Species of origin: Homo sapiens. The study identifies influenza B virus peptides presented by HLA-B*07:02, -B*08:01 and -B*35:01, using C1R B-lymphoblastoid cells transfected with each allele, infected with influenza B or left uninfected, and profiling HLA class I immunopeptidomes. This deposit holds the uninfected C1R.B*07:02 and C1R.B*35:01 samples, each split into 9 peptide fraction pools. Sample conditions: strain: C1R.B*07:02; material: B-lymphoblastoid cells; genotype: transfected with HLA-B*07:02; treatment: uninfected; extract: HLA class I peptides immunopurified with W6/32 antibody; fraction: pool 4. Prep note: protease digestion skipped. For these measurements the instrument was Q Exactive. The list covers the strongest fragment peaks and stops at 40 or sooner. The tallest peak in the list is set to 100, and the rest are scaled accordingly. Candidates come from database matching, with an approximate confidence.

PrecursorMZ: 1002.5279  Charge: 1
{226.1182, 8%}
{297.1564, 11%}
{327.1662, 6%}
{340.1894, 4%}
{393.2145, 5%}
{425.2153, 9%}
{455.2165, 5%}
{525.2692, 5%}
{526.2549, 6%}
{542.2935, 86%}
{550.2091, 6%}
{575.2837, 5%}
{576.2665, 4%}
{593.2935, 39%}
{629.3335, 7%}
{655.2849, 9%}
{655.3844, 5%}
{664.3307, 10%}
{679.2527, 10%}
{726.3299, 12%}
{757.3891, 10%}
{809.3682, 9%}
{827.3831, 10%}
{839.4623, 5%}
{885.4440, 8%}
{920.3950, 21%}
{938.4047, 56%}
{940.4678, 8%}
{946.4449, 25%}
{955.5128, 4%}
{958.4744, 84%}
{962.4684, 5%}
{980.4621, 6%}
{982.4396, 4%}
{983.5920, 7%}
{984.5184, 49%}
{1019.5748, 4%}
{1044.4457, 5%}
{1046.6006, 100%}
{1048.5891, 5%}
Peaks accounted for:
y5: 542.2935
y6 +L: 655.3844
y8 +PS: 839.4623
b6: 629.3335
b7 +Q: 757.3891
b8 +Q: 885.4440
y5-NH3: 525.2692
precursor-H2O: 984.5184
internal PAQ: 297.1564
internal PAQQ: 425.2153
Call: YPSLPAQQV - near certain
Molecular formula: C46H71N11O14
Monoisotopic mass: 1001.5182 Da
Precursor mass error: +2.4 ppm
Cleavages seen: 6 of 8
Source protein: Interferon regulatory factor 4 (IRF4, Q15306)
Protein positions: 158-166
Taxon: Homo sapiens
Precursor neutral mass: 1001.521 Da
Residues whose order the peaks leave open: P2-S3, P5-A6